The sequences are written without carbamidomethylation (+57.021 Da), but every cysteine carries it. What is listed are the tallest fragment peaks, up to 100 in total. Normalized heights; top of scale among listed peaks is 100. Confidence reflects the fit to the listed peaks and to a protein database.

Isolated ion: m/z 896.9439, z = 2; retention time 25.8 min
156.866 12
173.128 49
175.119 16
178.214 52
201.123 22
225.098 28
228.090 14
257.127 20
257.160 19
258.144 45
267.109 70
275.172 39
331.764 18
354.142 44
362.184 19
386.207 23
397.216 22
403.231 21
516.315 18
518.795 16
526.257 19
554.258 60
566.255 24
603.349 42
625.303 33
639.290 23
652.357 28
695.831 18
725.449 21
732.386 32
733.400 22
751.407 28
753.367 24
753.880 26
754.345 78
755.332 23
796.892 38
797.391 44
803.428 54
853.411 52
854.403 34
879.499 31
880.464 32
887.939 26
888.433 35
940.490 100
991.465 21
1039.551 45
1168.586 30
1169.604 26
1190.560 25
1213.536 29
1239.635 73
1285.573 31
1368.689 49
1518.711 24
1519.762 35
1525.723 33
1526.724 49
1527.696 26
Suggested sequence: TVSHEAEVHAESLQQK
Confidence in the match: 0.99
Modifications: none | Calculated monoisotopic mass: 1791.8751 Da | Bonds covered: 13 of 15 | Protein: Golgin subfamily B member 1 (GOLGB1, Q14789) | Organism: Homo sapiens | Residues the ladder does not order: T1-V2, Q15-K16
Fragment annotation: 940.490 is y8; 754.345 is b7; 1239.635 is y11; 267.109 is int HE; 554.258 is b5; 803.428 is y7; 853.411 is b8; 173.128 is a2; 1368.689 is y12; 258.144 is y2-NH3; 1039.551 is y9; 797.391 is y14(2+) isotope; 354.142 is int SHE; 603.349 is y5; 275.172 is y2; 796.892 is y14(2+); 888.433 is precursor-NH3(2+); 625.303 is b6; 732.386 is y6; 1168.586 is y10; 225.098 is int SH; 887.939 is precursor-H2O(2+); 1190.560 is b11; 753.367 is y13(2+); 1518.711 is b14; 386.207 is y3-NH3; 639.290 is b12(2+); 201.123 is b2; 403.231 is y3; 257.127 is int QQ; 257.160 is y2-H2O; 695.831 is b13(2+); 516.315 is y4

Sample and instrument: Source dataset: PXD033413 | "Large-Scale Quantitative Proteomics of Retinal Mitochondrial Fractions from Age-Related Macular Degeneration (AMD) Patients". Material from Homo sapiens was analysed. Enzymatic digestion was performed using trypsin. Instrument | Orbitrap Fusion Lumos.